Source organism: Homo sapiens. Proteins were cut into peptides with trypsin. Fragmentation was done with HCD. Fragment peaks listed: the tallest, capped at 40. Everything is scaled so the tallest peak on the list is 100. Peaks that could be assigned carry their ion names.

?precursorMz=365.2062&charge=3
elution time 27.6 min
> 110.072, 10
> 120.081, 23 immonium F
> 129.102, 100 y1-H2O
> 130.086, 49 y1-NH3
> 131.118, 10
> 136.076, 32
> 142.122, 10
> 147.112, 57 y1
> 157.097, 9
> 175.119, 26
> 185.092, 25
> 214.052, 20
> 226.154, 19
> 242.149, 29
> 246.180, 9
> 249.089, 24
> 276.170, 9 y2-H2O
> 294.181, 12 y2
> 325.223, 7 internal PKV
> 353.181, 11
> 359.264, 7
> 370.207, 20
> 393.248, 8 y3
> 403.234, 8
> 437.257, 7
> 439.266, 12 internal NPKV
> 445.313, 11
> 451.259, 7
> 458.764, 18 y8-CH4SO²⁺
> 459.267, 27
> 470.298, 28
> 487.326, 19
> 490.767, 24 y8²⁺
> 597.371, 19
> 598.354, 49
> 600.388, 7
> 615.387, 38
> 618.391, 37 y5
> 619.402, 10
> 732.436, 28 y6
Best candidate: ITM[Oxidation]NPKVFK
ID confidence: 99%
Formula: C50H84N12O13S | Error: -3.1 ppm | Explained intensity: 44% | Source protein: Ectodysplasin-A (EDA, Q92838) | Protein positions: 277-285 | Taxon: Homo sapiens